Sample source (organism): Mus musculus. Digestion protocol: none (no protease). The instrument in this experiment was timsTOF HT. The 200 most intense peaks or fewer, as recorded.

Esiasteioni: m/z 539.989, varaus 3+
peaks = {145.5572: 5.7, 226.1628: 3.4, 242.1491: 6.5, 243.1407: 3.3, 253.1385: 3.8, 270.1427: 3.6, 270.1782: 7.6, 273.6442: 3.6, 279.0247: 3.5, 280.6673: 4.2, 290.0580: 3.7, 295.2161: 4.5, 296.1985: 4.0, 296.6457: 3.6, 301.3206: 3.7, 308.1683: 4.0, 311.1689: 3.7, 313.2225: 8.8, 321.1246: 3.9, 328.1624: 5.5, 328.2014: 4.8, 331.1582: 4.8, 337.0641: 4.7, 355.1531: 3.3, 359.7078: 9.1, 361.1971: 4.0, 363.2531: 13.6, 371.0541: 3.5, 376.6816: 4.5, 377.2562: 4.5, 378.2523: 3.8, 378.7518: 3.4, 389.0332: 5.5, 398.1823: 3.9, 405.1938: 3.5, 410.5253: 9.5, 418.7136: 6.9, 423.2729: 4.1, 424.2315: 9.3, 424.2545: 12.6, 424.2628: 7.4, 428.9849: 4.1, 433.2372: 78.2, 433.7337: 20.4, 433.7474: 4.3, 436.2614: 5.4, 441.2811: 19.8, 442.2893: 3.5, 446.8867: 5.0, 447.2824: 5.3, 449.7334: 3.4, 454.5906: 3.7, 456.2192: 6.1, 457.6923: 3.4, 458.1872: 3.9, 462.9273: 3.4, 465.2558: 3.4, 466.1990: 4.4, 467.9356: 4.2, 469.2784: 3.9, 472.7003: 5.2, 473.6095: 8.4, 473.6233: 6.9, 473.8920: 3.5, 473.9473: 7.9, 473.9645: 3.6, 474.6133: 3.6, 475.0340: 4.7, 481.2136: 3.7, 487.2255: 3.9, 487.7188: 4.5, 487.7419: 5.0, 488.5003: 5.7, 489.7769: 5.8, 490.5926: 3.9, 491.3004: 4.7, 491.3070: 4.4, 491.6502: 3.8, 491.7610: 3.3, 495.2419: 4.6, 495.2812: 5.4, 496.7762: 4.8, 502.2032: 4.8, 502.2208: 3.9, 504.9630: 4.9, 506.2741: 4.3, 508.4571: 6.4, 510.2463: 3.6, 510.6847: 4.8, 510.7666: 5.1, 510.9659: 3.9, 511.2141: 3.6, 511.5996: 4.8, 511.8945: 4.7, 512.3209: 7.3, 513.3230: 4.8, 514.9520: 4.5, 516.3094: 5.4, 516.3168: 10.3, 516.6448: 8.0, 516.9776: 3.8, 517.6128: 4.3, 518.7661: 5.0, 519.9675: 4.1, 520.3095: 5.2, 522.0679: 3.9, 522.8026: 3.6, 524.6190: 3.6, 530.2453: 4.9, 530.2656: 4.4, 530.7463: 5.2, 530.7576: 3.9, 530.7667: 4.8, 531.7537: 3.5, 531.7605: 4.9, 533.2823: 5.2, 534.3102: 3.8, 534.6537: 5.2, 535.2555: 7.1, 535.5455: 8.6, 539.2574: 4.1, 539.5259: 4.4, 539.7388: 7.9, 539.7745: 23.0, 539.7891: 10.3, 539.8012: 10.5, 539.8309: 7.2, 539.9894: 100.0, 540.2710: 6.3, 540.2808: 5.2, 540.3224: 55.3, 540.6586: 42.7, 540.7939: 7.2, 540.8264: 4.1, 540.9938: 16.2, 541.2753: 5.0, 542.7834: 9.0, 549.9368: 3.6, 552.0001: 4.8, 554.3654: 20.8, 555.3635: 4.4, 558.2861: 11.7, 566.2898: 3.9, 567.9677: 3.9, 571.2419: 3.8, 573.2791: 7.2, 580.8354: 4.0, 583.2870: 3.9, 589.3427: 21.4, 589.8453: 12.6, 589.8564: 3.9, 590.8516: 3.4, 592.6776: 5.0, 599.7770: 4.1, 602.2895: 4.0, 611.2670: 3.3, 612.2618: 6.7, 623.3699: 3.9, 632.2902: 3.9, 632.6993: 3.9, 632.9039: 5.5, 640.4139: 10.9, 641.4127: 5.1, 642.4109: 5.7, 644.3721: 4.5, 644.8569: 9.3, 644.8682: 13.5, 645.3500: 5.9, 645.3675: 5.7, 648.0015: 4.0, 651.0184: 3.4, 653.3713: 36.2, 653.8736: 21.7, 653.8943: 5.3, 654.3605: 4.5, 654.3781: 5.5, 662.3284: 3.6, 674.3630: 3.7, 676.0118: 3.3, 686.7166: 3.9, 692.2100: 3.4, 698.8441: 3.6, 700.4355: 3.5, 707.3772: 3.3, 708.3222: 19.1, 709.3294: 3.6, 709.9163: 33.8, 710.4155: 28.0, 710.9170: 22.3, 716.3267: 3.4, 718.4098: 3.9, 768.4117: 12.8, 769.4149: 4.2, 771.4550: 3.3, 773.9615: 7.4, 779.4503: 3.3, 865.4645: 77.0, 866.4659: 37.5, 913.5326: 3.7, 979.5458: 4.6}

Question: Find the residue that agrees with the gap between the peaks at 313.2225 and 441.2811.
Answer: Subtraction gives 128.0586, which matches the residue mass of glutamine (Q) (128.0586).

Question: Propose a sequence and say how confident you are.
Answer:
- AKIQAKIPGAKRHAE [secure]

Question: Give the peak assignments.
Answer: int. IQ (242.1491) | b3-H2O (295.2161) | b3-NH3 (296.1985) | b3 (313.2225) | b7++ (377.2562) | b4-H2O (423.2729) | y8-H2O++ (424.2315) | b4-NH3 (424.2545) | y8++ (433.2372) | b4 (441.2811) | y13+++ (473.6095) | y13+++ isotope (473.9473) | y9++ (489.7769) | b5 (512.3209) | b5 isotope (513.3230) | y14+++ (516.3094) | y14+++ isotope (516.6448) | y14+++ 2nd isotope (516.9776) | p-NH3+++ (534.3102) | p+++ (539.9894) | p+++ isotope (540.3224) | p+++ 2nd isotope (540.6586) | p+++ 3rd isotope (540.9938) | y11-NH3++ (580.8354) | y11++ (589.3427) | y11++ isotope (589.8453) | b6 (640.4139) | b6 isotope (641.4127) | y12-H2O++ (644.3721) | y12-NH3++ (644.8569) | y12++ (653.3713) | y12++ isotope (653.8736) | y12++ 2nd isotope (654.3781) | b13++ (700.4355) | y13++ (709.9163) | y13++ isotope (710.4155) | y13++ 2nd isotope (710.9170) | y7 (768.4117) | y7 isotope (769.4149) | y14++ (773.9615) | y8 (865.4645) | y8 isotope (866.4659)